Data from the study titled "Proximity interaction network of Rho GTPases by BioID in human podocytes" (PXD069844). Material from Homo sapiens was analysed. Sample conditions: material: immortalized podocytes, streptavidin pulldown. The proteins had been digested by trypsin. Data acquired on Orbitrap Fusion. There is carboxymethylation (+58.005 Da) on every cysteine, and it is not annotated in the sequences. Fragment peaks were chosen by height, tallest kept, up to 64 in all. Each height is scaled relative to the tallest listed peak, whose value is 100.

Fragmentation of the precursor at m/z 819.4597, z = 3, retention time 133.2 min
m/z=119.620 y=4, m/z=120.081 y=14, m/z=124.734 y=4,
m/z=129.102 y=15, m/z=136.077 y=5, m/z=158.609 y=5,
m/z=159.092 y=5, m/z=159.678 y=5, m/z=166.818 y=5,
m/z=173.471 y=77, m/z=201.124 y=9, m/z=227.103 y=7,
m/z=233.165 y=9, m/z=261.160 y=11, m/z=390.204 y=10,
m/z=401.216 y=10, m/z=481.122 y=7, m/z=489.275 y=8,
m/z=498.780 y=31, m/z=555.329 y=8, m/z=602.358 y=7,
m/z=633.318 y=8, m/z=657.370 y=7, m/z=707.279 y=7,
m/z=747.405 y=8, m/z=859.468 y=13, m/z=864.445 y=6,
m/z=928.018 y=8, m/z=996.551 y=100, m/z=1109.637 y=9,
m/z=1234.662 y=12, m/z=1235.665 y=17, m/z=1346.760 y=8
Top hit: FLEVIKPFCVILPEIQKPER (0.90)
Modified residues: only the fixed ones
Monoisotopic mass: 2455.3549 Da
Precursor mass error: +1.0 ppm
Matched intensity: 57%
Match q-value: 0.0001
Source protein: Protein transport protein Sec61 subunit alpha isoform 1 (SEC61A1, P61619)
Taxon: Homo sapiens
Precursor neutral mass: 2455.357 Da
Stretches of unproven order: F1-L2, K6-V10, P13-I15, Q16-K17, P18-R20
Labelled peaks:
401.216	y3 +PER
657.370	y5 +QK
996.551	y8 +PEI
498.780	y8^2
1109.637	y9 +L
928.018	y15^2
261.160	b2 +FL
390.204	b3 +E
489.275	b4 +V
602.358	b5 +I
1234.662	b10
233.165	a2
227.103	int(PE)
120.081	immonium F
1235.665	b10 13C